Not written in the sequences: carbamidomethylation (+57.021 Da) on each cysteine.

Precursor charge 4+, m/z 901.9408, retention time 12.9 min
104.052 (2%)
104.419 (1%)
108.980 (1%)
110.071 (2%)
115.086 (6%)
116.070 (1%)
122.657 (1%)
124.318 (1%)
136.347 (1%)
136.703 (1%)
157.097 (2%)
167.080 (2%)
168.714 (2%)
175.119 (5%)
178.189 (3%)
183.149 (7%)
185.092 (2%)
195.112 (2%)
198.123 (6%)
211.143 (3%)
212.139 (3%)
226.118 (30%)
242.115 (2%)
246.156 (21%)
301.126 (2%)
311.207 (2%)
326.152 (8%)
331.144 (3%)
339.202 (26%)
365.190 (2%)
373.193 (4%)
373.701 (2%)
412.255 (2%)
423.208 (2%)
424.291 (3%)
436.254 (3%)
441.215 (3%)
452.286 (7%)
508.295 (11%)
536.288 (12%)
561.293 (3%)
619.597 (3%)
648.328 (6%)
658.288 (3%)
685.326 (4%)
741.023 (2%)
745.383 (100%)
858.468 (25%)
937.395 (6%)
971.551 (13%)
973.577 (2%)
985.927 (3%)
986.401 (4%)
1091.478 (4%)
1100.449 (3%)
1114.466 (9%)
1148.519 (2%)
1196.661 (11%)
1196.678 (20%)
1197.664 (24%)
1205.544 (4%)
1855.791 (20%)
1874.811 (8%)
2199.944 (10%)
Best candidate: LGCCSSPHSKPNCSTLSPPMPLPQLLPSVTDAR
Confidence: 0.90
Modified residues: only the fixed ones | Elemental formula: C152H250N44O49S4 | Theoretical neutral mass: 3603.7306 Da | Precursor error: +1.0 ppm | Explained intensity: 72% | Backbone bonds with an ion: 13 of 32 | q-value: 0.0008 | Measured neutral mass: 3603.734 Da
Annotated peaks:
* 175.119 = y1 +R
* 246.156 = y2 +A
* 561.293 = y5 +VTD
* 648.328 = y6 +S
* 745.383 = y7 +P
* 373.193 = y7 2+
* 858.468 = y8 +L
* 971.551 = y9 +L
* 1196.661 = y11 +PQ
* 331.144 = b3 +LGC
* 1114.466 = b10
* 937.395 = b17 2+
* 985.927 = b18 2+ +P
* 1148.519 = b21 2+ +PMP
* 1855.791 = b17-H2O
* 1091.478 = b20-NH3 2+
* 157.097 = int SP-CO
* 167.080 = int SP-H2O
* 183.149 = int PL-CO
* 185.092 = int SP
* 195.112 = int PP
* 198.123 = int PQ-CO
* 211.143 = int PL
* 226.118 = int PQ
* 326.152 = int PPM
* 339.202 = int LPQ
* 423.208 = int PPMP
* 436.254 = int PLPQ
* 452.286 = int LPQL
* 536.288 = int PPMPL
* 104.052 = immonium M
* 110.071 = immonium H

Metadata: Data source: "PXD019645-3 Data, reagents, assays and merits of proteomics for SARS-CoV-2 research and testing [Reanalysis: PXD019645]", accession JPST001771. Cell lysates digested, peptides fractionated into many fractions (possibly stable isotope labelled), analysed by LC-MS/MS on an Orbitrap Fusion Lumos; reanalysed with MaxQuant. Experimental condition: material: cells. Cleaved with trypsin. The instrument in this experiment was Orbitrap Fusion Lumos.